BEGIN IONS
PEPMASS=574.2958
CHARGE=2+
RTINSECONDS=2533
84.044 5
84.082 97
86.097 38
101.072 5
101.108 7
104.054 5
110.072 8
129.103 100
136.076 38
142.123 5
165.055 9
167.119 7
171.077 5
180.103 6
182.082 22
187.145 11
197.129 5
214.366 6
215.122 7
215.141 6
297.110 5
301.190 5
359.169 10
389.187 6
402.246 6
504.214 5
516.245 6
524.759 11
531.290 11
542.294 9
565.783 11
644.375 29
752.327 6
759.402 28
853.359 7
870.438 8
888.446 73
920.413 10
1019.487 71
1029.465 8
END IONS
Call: KMEDIERQV
Match probability: 99%
Modifications: none | Monoisotopic mass: 1146.5703 Da | Precursor mass error: +5.9 ppm | Bonds covered: 6 of 8 | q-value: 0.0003 | From protein: Structural maintenance of chromosomes protein 3 (SMC3, Q9UQE7) | Organism: Homo sapiens | Residues the ladder does not order: R7-V9
Peak annotations: immonium E-H2O 84.04; immonium K-NH3 84.08; immonium L/I 86.10; immonium Q 101.07; a1 101.11; immonium M 104.05; b3 389.19; y3 402.25; b4 504.21; y4 531.29; parent-NH3(2+) 565.78; y5 644.38; y6 759.40; y7-H2O 870.44; y7 888.45; y8 1019.49

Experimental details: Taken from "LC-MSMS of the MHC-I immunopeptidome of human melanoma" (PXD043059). This one is from Homo sapiens. Recorded for this sample: extract: MHC class I immunoprecipitated peptides. The workflow contained no protease digestion step. Source instrument: orbitrap.